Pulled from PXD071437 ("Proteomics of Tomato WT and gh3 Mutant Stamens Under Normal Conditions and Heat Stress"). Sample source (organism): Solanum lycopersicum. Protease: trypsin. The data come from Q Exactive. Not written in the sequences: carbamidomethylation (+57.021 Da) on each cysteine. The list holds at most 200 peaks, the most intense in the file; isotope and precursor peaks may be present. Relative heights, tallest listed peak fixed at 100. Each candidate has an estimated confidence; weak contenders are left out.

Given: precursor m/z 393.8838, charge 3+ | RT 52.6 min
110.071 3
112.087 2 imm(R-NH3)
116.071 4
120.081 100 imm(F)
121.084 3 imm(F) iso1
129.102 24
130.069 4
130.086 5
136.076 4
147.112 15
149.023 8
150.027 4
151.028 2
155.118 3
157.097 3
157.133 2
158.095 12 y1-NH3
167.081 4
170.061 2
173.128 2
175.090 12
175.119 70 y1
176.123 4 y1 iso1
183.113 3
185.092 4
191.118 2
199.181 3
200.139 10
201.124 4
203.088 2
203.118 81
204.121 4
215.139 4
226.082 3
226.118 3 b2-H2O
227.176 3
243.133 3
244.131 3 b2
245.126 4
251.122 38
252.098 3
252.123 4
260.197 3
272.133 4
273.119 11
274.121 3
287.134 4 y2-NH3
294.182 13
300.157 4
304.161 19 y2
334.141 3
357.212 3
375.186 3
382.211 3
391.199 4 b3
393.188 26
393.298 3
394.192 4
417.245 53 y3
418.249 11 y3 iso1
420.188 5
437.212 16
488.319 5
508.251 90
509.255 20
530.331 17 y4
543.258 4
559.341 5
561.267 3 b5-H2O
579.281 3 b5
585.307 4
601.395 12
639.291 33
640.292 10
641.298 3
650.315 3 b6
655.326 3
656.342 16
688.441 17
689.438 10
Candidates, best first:
* KDFSTAILER	confident
Modified residues: none | Chemical formula: C52H86N14O17 | Calculated mass: 1178.6295 Da | Share of listed intensity explained: 34% | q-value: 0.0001 | Order not fixed by the main ion series: K1-D2, S4-T5